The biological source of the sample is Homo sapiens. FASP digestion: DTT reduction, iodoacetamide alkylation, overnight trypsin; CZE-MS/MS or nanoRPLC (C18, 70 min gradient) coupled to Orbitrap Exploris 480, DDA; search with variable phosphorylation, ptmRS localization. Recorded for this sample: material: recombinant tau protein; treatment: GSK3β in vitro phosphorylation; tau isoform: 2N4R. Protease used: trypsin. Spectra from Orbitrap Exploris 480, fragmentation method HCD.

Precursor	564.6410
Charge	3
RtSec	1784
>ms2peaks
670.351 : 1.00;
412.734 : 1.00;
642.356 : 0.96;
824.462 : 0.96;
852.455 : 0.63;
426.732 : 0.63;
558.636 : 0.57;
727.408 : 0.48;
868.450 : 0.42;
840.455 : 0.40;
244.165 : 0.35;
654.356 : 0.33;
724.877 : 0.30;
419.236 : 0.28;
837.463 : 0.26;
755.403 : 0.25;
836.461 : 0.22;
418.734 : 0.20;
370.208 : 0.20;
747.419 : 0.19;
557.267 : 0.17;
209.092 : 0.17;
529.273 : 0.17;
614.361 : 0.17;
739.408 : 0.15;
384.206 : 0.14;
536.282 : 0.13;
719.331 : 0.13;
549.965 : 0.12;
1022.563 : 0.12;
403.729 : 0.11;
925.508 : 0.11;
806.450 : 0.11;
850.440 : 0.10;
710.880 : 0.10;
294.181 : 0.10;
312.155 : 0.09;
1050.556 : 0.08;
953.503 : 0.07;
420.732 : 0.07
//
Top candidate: S[Formyl]RTPSLPTPPTREPK
Estimated confidence: very low, 15%
Next best: SRTPSLPT[Formyl]PPTREPK, very low, 10%; [Formyl]-SRTPSLPTPPTREPK, very low, 5%; none of these, medium, 70%
Localization is not certain.
Measured neutral mass: 1690.901 Da
Interpreted peaks (first sequence):
| m/z | ion |
|---|---|
| 244.17 | y2 |
| 384.21 | b7(2+) |
| 403.73 | y7-H2O(2+) |
| 412.73 | y7(2+) |
| 529.27 | a5 |
| 557.27 | b5 |
| 558.64 | precursor-H2O(3+) |
| 642.36 | a6 |
| 670.35 | b6 |
| 724.88 | b13(2+) |
| 727.41 | y6 |
| 806.45 | y7-H2O |
| 824.46 | y7 |
| 840.46 | a8 |
| 850.44 | b8-H2O |
| 868.45 | b8 |
| 925.51 | y8 |
| 1022.56 | y9 |